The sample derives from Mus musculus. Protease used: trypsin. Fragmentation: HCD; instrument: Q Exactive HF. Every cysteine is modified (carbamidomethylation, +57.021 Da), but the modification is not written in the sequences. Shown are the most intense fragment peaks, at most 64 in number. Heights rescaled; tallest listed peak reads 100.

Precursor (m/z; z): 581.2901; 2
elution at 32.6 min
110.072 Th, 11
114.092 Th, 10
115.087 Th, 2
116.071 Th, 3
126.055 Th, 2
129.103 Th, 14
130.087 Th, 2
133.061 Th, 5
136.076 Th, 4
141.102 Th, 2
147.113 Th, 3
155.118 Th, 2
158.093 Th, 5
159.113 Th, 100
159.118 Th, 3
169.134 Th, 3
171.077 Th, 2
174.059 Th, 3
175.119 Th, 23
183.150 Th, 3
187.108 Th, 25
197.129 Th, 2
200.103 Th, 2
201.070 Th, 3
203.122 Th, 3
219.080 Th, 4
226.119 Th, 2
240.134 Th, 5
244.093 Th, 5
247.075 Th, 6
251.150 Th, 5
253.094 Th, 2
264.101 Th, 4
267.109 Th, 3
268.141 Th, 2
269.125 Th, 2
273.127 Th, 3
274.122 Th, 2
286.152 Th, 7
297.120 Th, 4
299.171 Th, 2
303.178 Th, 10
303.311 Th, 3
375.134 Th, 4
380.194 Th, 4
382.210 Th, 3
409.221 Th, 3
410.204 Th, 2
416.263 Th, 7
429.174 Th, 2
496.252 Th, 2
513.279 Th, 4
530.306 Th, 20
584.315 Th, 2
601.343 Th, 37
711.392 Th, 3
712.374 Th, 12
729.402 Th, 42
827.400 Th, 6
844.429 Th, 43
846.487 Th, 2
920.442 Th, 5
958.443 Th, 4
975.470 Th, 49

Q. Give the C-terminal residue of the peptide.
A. R = arginine.

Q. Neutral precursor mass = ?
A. That works out to 1160.566 Da: (m/z − 1.00728) × 2.

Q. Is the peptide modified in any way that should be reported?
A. No modification to report.

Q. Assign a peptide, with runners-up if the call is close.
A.
1. SVMDQANLQR: firm

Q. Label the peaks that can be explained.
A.
- y1-NH3+, 158.093
- a2+, 159.113
- y1+, 175.119
- b2+, 187.108
- int(QA), 200.103
- int(MD-CO), 219.080
- int(DQ), 244.093
- int(MD), 247.075
- y2-NH3+, 286.152
- int(ANL), 299.171
- y2+, 303.178
- int(MDQ), 375.134
- y3+, 416.263
- int(DQAN), 429.174
- y4-NH3+, 513.279
- y4+, 530.306
- y5-NH3+, 584.315
- y5+, 601.343
- y6-NH3+, 712.374
- y6+, 729.402
- y7-NH3+, 827.400
- y7+, 844.429
- y8-NH3+, 958.443
- y8+, 975.470

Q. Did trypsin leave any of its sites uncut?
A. It has none.